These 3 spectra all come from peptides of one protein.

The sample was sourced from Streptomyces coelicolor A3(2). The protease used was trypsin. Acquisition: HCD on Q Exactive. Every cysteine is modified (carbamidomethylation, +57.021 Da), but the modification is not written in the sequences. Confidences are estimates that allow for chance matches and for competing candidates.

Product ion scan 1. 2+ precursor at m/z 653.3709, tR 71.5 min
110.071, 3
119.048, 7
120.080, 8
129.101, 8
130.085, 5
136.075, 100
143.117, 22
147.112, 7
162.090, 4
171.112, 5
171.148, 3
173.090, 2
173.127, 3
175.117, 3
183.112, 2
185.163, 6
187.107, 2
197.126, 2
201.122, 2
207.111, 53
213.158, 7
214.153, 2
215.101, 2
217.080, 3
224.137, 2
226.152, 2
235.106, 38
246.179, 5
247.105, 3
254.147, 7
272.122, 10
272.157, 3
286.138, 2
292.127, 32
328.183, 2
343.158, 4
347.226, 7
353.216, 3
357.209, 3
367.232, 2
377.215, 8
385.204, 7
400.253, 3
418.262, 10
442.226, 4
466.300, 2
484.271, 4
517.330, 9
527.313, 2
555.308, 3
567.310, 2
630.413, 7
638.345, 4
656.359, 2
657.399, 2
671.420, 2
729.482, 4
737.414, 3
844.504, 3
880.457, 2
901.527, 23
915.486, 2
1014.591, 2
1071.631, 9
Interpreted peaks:
147.112,y1 +K
246.179,y2 +V
347.226,y3 +T
418.262,y4 +A
517.330,y5 +V
630.413,y6 +I
729.482,y7 +V
844.504,y8 +D
901.527,y9 +G
1071.631,y11 +GI
235.106,b2 +YA
292.127,b3 +G
129.101,y1-H2O
130.085,y1-NH3
400.253,y4-H2O
527.313,y11-H2O++
207.111,a2
143.117,internal-GI-CO
171.112,internal-GI
173.090,internal-AT
173.127,internal-TV-CO
183.112,internal-TV-H2O
185.163,internal-VI-CO
187.107,internal-DV-CO
201.122,internal-TV
213.158,internal-VI
215.101,internal-DV
254.147,internal-VAT-H2O
272.122,internal-GDV
272.157,internal-VAT
286.138,internal-IGD
328.183,internal-DVI
343.158,internal-GIGD
385.204,internal-IGDV
136.075,Imm-Y
Putative peptide: YAGIGDVIVATVK
Match confidence: almost certain
Other candidates: none

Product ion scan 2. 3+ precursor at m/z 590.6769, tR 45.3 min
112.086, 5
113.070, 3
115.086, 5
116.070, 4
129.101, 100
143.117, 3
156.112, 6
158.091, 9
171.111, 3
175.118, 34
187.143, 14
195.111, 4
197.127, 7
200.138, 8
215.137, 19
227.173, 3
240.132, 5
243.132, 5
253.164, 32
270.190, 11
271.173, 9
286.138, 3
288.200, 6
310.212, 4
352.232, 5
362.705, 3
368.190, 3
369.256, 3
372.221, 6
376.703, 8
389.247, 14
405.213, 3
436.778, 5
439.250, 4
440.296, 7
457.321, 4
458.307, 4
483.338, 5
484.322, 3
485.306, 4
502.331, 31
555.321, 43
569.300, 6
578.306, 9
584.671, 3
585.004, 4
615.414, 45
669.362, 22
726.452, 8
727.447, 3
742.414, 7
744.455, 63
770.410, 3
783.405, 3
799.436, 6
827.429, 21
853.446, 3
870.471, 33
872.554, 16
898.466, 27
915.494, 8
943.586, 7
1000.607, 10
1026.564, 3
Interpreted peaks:
175.118,y1 +R
288.200,y2 +I
389.247,y3 +T
502.331,y4 +L
615.414,y5 +I
744.455,y6 +E
872.554,y7 +K
436.778,y7++
943.586,y8 +A
1000.607,y9 +G
270.190,b2 +LR
369.256,b3 +V
440.296,b4 +A
555.321,b5 +D
669.362,b6 +N
770.410,b7 +T
827.429,b8 +G
898.466,b9 +A
1026.564,b10 +K
578.306,b11++ +E
158.091,y1-NH3
271.173,y2-NH3
372.221,y3-NH3
484.322,y4-H2O
485.306,y4-NH3
726.452,y6-H2O
253.164,b2-NH3
352.232,b3-NH3
376.703,b7-H2O++
405.213,b8-H2O++
569.300,b11-H2O++
742.414,a7
799.436,a8
870.471,a9
584.671,precursor-H2O+++
585.004,precursor-NH3+++
143.117,internal-VA-CO
171.111,internal-VA
187.143,internal-LT-CO
197.127,internal-LT-H2O
200.138,internal-AK
215.137,internal-LT
227.173,internal-IL
243.132,internal-EI
286.138,internal-VAD
112.086,Imm-R-NH3
Putative peptide: LRVADNTGAKEILTIR
Match confidence: almost certain
Other candidates: none

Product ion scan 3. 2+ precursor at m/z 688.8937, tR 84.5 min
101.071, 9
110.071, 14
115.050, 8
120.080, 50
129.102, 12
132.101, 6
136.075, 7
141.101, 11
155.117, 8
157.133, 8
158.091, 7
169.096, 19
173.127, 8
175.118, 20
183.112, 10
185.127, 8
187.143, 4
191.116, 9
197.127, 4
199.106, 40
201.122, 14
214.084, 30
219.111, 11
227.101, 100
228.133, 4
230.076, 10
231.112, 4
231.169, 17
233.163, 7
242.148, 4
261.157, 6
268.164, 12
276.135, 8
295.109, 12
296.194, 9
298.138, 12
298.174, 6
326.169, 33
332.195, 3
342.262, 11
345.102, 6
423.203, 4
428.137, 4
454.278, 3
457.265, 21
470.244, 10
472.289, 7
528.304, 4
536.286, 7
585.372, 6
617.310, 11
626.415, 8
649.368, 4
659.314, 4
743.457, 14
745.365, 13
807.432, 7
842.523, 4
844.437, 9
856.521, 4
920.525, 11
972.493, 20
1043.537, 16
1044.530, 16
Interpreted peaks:
132.101,y1 +L
231.169,y2 +V
457.265,y4 +PE
528.304,y5 +A
295.109,b2 +FM(ox)
423.203,b3 +K
536.286,b4 +I
649.368,b5 +I
920.525,b8 +SLA
231.112,b2-CH4SO
472.289,b4-CH4SO
585.372,b5-CH4SO
856.521,b8-CH4SO
120.080,Imm-F
Putative peptide: FM(ox)KIISLAPEVL
Match confidence: almost certain
Other candidates: none
Probable second peptide in the scan: GGDDTLFALQAGAVQFGTHR [z=3] - b2 115.050, y1 175.118, b3 230.076, b4 345.102, y4 470.244, y5 617.310, y6 745.365, y7 844.437, y9 972.493, y10 1043.537

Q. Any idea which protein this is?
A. Large ribosomal subunit protein uL14 (rplN, Q9L0D0).

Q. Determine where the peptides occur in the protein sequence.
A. LRVADNTGAKEILTIR (8-23), YAGIGDVIVATVK (32-44), FMKIISLAPEVL (111-122).

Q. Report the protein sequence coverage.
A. Out of 122 residues, 41; that is 34%.